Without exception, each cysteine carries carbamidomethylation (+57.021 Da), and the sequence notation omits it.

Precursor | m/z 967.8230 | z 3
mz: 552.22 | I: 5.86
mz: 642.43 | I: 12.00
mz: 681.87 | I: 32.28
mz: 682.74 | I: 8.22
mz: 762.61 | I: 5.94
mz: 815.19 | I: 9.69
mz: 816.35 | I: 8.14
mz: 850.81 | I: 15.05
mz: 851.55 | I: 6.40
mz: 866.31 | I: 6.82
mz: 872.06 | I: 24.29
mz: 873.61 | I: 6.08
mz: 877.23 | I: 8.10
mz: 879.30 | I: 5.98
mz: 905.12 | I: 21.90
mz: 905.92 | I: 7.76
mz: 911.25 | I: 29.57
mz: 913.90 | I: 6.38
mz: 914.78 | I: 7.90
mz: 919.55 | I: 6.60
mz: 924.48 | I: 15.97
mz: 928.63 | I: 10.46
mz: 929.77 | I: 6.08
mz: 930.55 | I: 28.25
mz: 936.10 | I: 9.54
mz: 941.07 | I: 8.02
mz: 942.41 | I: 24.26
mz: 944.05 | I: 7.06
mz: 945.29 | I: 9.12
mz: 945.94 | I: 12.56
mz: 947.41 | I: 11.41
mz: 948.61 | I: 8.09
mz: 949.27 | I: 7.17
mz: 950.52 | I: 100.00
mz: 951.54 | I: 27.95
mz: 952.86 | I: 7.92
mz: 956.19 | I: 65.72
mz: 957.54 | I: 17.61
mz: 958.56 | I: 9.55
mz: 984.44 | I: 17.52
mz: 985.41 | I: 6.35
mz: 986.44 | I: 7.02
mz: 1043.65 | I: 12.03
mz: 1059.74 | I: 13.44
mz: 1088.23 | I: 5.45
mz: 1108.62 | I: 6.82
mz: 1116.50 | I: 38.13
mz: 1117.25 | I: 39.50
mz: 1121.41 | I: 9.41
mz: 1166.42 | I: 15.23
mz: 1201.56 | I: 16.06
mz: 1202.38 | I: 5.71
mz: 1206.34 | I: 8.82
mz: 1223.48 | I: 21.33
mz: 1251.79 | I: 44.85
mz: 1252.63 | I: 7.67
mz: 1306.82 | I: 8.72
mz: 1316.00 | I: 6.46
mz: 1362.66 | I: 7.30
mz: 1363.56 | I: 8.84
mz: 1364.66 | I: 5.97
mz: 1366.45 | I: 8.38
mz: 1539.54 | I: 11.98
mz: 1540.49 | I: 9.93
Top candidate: IGTQGNVNFGGRPQLPGSHPASSPAQGNR (prob. 99%)
Mods: none
Chemical formula: C122H193N43O40
Precursor error: +2.8 ppm
Matched intensity: 45%
Protein: Isoform Short of Tyrosine-protein kinase SYK (SYK, P43405-2)
Precursor neutral mass: 2900.447 Da
Matched peaks:
y6	642.43
y14(2+)	681.87
y17(2+)	850.81
y27(3+)	911.25
b19-H2O(2+)	950.52
y19(2+)	957.54
y10	984.44
y10 13C	985.41
b21(2+)	1043.65
y21(2+)	1059.74
y22(2+)	1116.50
y11	1121.41
y23(2+)	1166.42
b12	1201.56
b12 13C	1202.38
y24(2+)	1223.48
y25(2+)	1251.79
y26-H2O(2+) or b27(2+)	1306.82
y26(2+)	1316.00
y14	1362.66
y27(2+)	1366.45

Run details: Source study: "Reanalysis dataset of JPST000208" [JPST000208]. Biological source: Homo sapiens. Sample conditions: material: cultured cells; health: colorectal cancer; mixed cell lines: SW480 (non-metastatic) and SW620 (metastatic). Protease: trypsin. Data acquired on LTQ Orbitrap Velos. Expect fragment mass errors of up to 0.5 m/z.